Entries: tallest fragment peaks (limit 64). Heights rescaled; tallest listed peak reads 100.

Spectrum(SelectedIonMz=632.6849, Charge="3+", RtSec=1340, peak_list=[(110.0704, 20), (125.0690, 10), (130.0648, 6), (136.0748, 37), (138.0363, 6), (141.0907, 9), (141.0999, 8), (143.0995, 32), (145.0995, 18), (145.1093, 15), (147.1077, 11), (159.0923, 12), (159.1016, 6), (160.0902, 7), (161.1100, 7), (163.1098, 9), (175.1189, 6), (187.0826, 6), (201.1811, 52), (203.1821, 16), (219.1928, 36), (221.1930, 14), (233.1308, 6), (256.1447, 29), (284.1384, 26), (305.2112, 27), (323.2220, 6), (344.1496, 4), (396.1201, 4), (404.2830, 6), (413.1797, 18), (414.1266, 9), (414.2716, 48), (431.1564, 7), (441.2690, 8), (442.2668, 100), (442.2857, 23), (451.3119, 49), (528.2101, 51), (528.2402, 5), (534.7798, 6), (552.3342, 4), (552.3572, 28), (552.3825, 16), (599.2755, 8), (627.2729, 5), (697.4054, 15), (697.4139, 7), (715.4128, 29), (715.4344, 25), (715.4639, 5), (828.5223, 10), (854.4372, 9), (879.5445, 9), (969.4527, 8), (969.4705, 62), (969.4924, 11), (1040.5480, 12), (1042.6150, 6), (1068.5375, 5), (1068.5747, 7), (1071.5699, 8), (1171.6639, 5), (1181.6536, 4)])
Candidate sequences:
  [+304.2054]-HPWEDVLYTK[+304.2054] (99%)
Mods: an iTRAQ 8-plex tag on the N-terminus and an iTRAQ 8-plex tag on K10; Theoretical neutral mass: 1895.0403 Da; Matched intensity: 58%; Cleavages seen: 8 of 9; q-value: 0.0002; Source protein: ATP citrate synthase (Ahy_B01g055527, A0A445AWL1); Measured neutral mass: 1895.033 Da; Stretches of unproven order: P2-W3
Annotation: 442.27 b_1 | 969.47 b_5 | 528.21 int(PWED) | 451.31 y_1 | 414.27 a_1 | 136.07 immonium Y | 256.14 int(PW-CO) | 552.36 y_2 | 305.21 whole tag | 284.14 int(PW) | 715.43 y_3 | 110.07 immonium H | 413.18 int(PWE) | 697.41 a_3 | 159.09 immonium W | 1040.55 a_6 | 828.52 y_4 | 854.44 b_4 | 697.41 y_3-H2O | 431.16 int(WED) | 1042.62 y_6 | 534.78 b_6(2+) | 1171.66 y_7 | 627.27 int(PWEDV) | 1068.54 b_6

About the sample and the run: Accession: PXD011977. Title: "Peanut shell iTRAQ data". The specimen is from Arachis hypogaea. Sample conditions: run type: fraction series; material: shell; extract: high-pH reversed-phase peptide fraction; itraq channels: mixed treatment conditions. Digestion: trypsin. Note that the instrument was TripleTOF 5600.